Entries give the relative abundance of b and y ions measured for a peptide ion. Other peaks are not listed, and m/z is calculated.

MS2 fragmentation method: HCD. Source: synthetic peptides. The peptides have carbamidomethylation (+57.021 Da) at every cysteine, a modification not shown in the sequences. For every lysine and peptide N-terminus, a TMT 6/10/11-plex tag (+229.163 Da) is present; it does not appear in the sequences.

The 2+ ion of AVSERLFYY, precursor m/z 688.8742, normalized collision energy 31
182.08 15 y1
301.21 42 b1
345.14 46 y2
386.73 60 b5(2+)
400.28 30 b2
443.27 18 b6(2+)
487.31 13 b3
492.21 3 y3
516.81 48 b7(2+)
598.34 100 b8(2+)
616.35 30 b4
761.40 30 y5
772.45 3 b5
885.54 1 b6
890.44 4 y6
977.47 25 y7
1032.60 6 b7
1076.54 40 y8
1195.67 3 b8

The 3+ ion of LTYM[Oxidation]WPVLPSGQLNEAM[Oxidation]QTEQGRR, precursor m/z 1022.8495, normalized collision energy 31
175.12 40 y1
343.25 60 b1
444.30 40 b2
516.30 20 y4
546.76 40 y9(2+)
607.37 40 b3
754.40 60 b4
909.43 40 y16(2+)
940.48 80 b5
1064.03 100 y19(2+)
1136.60 40 b7
1157.07 40 y20(2+)
1249.69 60 b8
1362.65 20 y23(2+)

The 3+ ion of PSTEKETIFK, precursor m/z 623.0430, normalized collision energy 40
327.22 4 b1
376.28 99 y1
414.26 20 b2
501.31 11 b5(2+)
515.30 16 b3
523.34 100 y2
565.83 42 b6(2+)
612.39 32 y6(2+)
616.35 72 b7(2+)
636.43 34 y3
644.35 38 b4
672.89 30 b8(2+)
676.91 14 y7(2+)
727.44 20 y8(2+)
737.48 52 y4
746.43 21 b9(2+)
770.95 21 y9(2+)
866.52 35 y5
1130.65 5 b6
1223.78 6 y6
1231.69 9 b7
1540.90 7 y9

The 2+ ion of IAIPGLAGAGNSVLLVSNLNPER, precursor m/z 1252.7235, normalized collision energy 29
175.12 4 y1
343.25 13 b1
401.21 5 y3
414.29 40 b2
515.26 3 y4
527.38 100 b3
624.43 1 b4
628.34 1 y5
681.45 3 b5
742.38 2 y6
794.53 8 b6
829.42 8 y7
865.57 8 b7
922.59 2 b8
928.48 4 y8
989.54 19 y20(2+)
993.63 4 b9
1041.57 4 y9
1046.08 3 y21(2+)
1154.65 5 y10
1164.69 2 b11
1340.75 2 y12
1350.79 2 b13
1454.80 2 y13
1463.88 3 b14
1511.82 6 y14
1576.96 3 b15
1582.85 3 y15
1639.88 10 y16
1676.03 4 b16
1710.91 10 y17
1824.00 2 y18
1881.02 3 y19
1978.07 70 y20